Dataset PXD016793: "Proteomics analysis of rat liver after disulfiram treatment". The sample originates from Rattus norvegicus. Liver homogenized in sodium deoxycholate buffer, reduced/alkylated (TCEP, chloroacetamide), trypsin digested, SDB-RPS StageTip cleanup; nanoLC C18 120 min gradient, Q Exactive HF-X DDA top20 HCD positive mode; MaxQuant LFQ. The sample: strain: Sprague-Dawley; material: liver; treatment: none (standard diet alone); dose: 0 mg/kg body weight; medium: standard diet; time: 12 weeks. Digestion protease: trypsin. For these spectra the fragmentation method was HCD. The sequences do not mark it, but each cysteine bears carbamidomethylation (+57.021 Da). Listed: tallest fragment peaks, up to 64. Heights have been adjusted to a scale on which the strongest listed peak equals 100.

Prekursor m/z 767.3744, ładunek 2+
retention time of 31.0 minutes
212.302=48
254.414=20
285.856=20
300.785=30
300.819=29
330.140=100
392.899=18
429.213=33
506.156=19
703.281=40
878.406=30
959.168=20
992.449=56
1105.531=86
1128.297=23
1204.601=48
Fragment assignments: y7 at 878.406 | y8 +N at 992.449 | y9 +L at 1105.531 | y10 +V at 1204.601 | b3 +NSQ at 330.140
Peptide: NSQVLNDEETEKK, fairly high
Modifications: none | Elemental formula: C62H104N18O27 | Monoisotopic mass: 1532.7318 Da | Bonds covered: 4 of 12 | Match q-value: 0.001 | Measured neutral mass: 1532.734 Da